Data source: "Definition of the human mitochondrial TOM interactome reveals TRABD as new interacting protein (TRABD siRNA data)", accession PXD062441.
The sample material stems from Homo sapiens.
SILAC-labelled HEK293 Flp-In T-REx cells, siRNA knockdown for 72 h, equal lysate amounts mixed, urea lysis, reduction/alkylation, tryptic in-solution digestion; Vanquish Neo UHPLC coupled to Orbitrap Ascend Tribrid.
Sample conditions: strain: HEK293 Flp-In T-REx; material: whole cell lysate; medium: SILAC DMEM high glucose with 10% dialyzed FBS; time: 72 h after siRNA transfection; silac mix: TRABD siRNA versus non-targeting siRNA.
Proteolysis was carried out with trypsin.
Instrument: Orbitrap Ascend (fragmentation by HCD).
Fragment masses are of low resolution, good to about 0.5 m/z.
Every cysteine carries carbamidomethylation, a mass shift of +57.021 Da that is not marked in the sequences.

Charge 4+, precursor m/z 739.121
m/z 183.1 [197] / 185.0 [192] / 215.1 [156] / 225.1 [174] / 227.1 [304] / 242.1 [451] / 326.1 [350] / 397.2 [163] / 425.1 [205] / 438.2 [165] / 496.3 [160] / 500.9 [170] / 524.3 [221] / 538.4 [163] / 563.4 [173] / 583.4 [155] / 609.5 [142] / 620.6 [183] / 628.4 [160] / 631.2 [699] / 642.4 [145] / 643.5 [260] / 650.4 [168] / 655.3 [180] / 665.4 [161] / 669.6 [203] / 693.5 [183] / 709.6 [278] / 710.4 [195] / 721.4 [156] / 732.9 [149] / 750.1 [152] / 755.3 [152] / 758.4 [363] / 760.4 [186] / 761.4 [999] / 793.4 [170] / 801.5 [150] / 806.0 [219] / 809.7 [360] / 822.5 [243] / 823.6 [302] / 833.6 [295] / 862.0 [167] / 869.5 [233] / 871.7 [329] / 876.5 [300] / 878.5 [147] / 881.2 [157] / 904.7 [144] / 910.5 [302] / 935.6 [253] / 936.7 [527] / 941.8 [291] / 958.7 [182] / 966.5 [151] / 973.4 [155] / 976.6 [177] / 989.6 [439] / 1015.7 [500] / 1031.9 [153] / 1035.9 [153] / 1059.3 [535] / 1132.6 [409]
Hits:
  IQVDAYFSPIHSQLDHLLDPSSFTGR[Label:13C(6)15N(4)] (confidence 99%)
Chemical formula: C127[13C]6H199N31[15N]4O41
Matched intensity: 28%
Backbone bonds with an ion: 9 of 25
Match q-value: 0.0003
Protein's organism: Homo sapiens
Observed mass: 2952.455 Da
Residues the ladder does not order: I1-Y6, P9-I10, H11-D15, H16-L17, P20-S21, S22-R26
Annotated peaks: 242.1 (y2 or b2) | 438.2 (b4-18) | 620.6 (y11^2) | 761.4 (y7) | 793.4 (b21^3) | 876.5 (y8) | 910.5 (y16^2) | 989.6 (y9) | 1015.7 (y18^2) | 1059.3 (y19^2) | 1132.6 (y20^2)